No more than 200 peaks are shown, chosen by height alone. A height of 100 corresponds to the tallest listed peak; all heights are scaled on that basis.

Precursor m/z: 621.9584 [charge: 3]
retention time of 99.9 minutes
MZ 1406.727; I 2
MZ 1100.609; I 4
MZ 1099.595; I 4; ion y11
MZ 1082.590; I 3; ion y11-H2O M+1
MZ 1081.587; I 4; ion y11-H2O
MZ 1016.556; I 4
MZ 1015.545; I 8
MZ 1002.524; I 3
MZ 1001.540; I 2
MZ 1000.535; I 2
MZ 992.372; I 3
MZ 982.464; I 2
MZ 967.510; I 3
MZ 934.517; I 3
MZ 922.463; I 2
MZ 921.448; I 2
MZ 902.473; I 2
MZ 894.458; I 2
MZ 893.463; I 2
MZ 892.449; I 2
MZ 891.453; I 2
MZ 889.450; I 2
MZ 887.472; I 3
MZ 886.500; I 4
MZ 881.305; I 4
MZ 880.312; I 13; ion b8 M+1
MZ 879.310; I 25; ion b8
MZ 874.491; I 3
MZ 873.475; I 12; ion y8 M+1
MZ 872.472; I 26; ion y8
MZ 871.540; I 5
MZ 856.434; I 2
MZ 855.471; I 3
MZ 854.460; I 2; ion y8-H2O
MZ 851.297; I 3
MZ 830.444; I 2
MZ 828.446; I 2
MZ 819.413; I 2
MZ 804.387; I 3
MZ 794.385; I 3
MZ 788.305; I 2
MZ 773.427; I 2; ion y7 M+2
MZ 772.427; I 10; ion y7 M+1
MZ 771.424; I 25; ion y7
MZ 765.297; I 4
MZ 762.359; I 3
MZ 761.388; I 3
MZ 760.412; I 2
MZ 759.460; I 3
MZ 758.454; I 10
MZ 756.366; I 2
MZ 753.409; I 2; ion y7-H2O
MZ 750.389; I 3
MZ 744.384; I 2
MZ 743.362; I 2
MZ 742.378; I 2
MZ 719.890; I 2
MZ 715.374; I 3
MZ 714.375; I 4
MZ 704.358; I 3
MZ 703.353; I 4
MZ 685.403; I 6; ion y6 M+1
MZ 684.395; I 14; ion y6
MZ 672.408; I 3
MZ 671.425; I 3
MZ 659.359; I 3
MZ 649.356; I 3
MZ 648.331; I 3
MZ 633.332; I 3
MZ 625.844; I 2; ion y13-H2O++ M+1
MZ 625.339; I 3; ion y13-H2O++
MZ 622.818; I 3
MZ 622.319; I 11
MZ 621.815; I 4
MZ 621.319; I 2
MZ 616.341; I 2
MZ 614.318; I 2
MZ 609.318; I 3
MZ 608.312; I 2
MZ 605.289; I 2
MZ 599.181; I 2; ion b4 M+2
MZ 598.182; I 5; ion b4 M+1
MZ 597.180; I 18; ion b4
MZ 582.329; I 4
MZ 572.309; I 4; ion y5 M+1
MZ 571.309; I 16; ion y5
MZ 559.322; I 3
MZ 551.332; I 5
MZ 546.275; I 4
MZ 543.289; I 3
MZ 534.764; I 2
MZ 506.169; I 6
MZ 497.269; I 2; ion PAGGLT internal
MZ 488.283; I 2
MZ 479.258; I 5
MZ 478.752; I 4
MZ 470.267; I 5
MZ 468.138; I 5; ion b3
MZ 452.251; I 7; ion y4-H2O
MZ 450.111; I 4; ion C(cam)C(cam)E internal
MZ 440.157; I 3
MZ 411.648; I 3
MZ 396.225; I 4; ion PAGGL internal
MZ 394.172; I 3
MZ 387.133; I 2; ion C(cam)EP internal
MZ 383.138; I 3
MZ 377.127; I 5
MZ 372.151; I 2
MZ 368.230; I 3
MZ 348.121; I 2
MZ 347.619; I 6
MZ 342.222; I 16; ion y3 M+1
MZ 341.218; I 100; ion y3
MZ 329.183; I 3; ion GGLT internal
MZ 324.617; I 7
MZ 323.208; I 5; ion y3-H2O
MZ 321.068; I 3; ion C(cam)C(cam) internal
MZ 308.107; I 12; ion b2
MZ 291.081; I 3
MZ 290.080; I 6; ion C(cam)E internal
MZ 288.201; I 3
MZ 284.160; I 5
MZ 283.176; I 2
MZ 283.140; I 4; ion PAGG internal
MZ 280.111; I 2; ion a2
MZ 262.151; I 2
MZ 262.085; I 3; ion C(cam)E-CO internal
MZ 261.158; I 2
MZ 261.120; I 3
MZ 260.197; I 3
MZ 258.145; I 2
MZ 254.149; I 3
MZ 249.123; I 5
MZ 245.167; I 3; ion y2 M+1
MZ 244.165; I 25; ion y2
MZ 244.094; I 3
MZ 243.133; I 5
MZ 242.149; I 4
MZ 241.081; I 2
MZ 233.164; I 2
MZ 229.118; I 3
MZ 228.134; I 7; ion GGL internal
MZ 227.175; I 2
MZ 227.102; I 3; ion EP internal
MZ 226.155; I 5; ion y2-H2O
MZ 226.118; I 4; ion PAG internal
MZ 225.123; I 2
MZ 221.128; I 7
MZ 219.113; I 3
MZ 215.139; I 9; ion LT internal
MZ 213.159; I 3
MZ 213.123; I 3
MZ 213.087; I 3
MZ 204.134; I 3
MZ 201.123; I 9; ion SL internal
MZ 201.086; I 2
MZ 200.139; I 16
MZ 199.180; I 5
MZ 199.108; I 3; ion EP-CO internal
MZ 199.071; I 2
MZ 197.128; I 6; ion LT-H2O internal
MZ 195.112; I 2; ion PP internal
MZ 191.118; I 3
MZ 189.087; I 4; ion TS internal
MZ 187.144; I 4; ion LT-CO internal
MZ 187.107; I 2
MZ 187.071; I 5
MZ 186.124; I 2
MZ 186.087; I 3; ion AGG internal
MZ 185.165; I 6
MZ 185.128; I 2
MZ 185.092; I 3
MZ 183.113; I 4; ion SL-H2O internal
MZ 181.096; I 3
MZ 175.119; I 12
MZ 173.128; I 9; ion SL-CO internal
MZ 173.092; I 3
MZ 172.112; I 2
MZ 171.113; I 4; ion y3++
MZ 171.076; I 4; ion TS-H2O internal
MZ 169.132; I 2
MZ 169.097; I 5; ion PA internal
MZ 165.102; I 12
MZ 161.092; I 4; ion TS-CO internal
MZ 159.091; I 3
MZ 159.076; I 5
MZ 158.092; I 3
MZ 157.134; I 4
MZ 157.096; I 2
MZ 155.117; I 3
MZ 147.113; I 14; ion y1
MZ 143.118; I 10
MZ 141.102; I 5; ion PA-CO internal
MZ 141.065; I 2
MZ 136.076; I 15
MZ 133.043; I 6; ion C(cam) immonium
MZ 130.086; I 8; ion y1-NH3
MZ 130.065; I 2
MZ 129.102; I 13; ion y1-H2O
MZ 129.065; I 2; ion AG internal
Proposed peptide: FC(cam)C(cam)EPAGGLTSLTEPPK
Reliability: very strong
Lower-ranked matches: none found
Precursor error: -0.5 ppm
Bond coverage: 12 of 16
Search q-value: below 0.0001
From protein: NADH dehydrogenase [ubiquinone] flavoprotein 2, mitochondrial (Ndufv2, Q9D6J6)
Organism: Mus musculus
Observed mass: 1862.853 Da
Order not fixed by the main ion series: F1-C2, P5-A6, T13-E14

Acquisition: Sample from Mus musculus. Sample conditions: genotype: wild type. Cleaved with trypsin. For these measurements the instrument was Q Exactive Plus and fragmentation was done by HCD.